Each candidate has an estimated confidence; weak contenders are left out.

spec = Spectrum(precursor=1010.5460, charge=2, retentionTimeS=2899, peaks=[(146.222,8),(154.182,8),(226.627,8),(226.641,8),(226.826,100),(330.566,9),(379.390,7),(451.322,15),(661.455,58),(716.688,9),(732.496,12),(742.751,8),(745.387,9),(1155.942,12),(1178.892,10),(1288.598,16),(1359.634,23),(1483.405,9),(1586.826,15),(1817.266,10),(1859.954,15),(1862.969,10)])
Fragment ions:
451.322 → y1
661.455 → y3
732.496 → y4
1586.826 → y12
1288.598 → b9
1359.634 → b10
Top hit: (+304.21)-ESQSYSSSQAPLK(+304.21), 90%
Modified residues: a TMTpro tag on the N-terminus and a TMTpro tag on K13; Calculated monoisotopic mass: 2019.0770 Da; Matched intensity: 37%; Observed mass: 2019.077 Da

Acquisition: The sample material stems from Bdellovibrio bacteriovorus HD100. Recorded for this sample: strain: HD100 and K-12 MG1655; material: cell pellet; genotype: wild type; medium: Ca/HEPES buffer. enzyme=trypsin. The instrument was Orbitrap Fusion Lumos.